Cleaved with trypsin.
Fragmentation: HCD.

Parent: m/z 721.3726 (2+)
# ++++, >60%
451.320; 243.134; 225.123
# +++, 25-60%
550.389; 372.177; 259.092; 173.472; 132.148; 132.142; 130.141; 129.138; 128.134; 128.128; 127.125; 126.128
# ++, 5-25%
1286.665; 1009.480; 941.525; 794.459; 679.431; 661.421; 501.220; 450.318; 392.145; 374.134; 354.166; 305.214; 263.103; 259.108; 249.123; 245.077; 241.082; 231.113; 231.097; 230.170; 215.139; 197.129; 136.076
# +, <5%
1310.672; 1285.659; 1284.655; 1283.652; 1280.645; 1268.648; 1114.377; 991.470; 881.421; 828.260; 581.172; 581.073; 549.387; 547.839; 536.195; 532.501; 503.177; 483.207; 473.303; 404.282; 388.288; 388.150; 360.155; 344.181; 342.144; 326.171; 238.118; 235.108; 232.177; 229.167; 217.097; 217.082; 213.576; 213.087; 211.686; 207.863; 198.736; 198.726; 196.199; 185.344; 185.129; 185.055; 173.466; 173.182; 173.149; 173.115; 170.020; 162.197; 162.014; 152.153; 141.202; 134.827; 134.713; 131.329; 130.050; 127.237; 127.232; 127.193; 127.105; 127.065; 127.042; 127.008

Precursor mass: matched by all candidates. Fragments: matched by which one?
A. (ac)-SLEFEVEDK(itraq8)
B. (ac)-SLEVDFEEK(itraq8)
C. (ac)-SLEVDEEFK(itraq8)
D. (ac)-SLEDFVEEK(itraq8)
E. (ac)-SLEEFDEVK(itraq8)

E ((ac)-SLEEFDEVK(itraq8)). Matched b and y ions stand at 5 for A, 4 for B, 4 for C, 4 for D and 9 for E.

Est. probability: 0.99
Marked peaks: 130.050 (b1); 215.139 (a2); 217.082 (DE-CO internal); 225.123 (b2-H2O); 231.097 (EE-CO internal); 235.108 (FD-CO internal); 241.082 (EE-H2O internal); 243.134 (b2); 245.077 (DE internal); 259.092 (EE internal); 263.103 (FD internal); 305.214 (cleaved tag); 344.181 (a3); 354.166 (b3-H2O); 372.177 (b3); 374.134 (EFD-H2O internal); 392.145 (EFD internal); 451.320 (y1); 483.207 (b4-H2O); 501.220 (b4); 550.389 (y2); 661.421 (y3-H2O); 679.431 (y3); 794.459 (y4); 941.525 (y5)